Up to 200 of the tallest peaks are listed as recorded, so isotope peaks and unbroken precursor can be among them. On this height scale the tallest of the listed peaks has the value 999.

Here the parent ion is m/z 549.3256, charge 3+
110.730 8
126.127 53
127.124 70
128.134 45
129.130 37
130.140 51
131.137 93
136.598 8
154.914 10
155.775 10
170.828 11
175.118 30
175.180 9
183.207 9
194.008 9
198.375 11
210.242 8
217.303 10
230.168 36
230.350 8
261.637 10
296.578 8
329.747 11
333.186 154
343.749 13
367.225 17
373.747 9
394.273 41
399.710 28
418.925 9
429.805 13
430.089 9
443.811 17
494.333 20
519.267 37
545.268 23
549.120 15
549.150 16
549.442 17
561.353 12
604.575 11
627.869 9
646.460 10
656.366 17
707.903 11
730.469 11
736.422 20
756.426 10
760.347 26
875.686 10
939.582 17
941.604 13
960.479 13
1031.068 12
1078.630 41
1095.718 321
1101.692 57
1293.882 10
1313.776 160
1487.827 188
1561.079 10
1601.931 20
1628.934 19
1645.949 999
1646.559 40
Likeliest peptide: [+229.1629]-K[+229.1629]VTVTNPDTGR (very high)
Modified residues: a TMT 6/10/11-plex tag on the N-terminus and a TMT 6/10/11-plex tag on K1; Theoretical neutral mass: 1644.9565 Da; Precursor mass error: -0.9 ppm; Intensity explained: 64%; Bond coverage: 8 of 10; Protein: Contactin-1 (Cntn1, P12960); Residues: 758-768; Neutral mass: 1644.955 Da; Order taken from the database: K1-V2, P7-D8
Peak labels:
* 175.118 = y1
* 333.186 = y3
* 545.268 = y5
* 760.347 = y7
* 960.479 = y9
* 343.749 = b2++
* 394.273 = b3++
* 443.811 = b4++
* 494.333 = b5++
* 1101.692 = b6
* 1313.776 = b8
* 707.903 = b9++
* 736.422 = b10++
* 1645.949 = precursor
* 230.168 = whole tag
* 126.127 = reporter
* 127.124 = reporter
* 128.134 = reporter
* 129.130 = reporter
* 130.140 = reporter
* 131.137 = reporter

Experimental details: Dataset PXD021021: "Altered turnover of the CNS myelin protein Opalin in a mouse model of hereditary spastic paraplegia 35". Sample species: Mus musculus. Sample conditions: material: brain myelin; mixed conditions: wild type and FA2H knockout at 6, 13 and 17 months. The proteins were cleaved with trypsin. Instrument used: LTQ Orbitrap Velos. Note that fragments of known charge are reported as if singly charged.